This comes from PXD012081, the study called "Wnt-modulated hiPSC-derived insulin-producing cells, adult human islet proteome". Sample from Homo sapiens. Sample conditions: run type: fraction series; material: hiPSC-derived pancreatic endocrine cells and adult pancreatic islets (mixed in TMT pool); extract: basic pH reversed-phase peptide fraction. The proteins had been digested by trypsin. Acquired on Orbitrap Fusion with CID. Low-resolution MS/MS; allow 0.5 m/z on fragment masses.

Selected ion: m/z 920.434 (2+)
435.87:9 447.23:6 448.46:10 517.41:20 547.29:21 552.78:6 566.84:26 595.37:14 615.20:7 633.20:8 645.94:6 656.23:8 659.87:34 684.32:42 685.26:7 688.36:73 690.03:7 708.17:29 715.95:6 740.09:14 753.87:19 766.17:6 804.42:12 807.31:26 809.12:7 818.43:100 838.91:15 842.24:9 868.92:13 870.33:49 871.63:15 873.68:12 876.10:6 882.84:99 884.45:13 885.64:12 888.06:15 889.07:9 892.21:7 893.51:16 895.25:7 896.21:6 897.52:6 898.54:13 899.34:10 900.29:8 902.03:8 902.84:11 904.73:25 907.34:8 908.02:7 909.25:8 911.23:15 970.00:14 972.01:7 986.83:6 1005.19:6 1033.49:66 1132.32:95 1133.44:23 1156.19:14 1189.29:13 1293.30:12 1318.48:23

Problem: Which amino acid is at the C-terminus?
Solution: Glycine, G.

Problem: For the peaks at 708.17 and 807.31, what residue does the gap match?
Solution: gap=99.14; residue=valine (V); residue mass=99.07

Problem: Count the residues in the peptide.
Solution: 14 amino acid residues.

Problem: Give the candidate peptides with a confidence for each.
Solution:
1. [+229.1629]-AFVHWYVGEGMEEG, probability 99%

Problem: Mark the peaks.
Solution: 547.29 (b3) | 566.84 (b7²⁺) | 595.37 (b8²⁺) | 633.20 (y6-H2O) | 656.23 (a4) | 659.87 (b9²⁺) | 684.32 (b4) | 685.26 (b4 13C) | 688.36 (b10²⁺) | 690.03 (y7-H2O) | 708.17 (y7) | 753.87 (b11²⁺) | 807.31 (y8) | 818.43 (b12²⁺) | 842.24 (a5) | 870.33 (b5) | 882.84 (b13²⁺) | 911.23 (prec-H2O²⁺) | 1033.49 (b6) | 1132.32 (b7) | 1133.44 (b7 13C) | 1156.19 (y10) | 1293.30 (y11) | 1318.48 (b9)

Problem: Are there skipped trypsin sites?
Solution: No missed sites.

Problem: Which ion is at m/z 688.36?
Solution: m/z 688.36, ion b10²⁺, the first 10 residues (AFVHWYVGEG), charge 2+.

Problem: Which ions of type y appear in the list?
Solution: y7, y8, y10 and y11.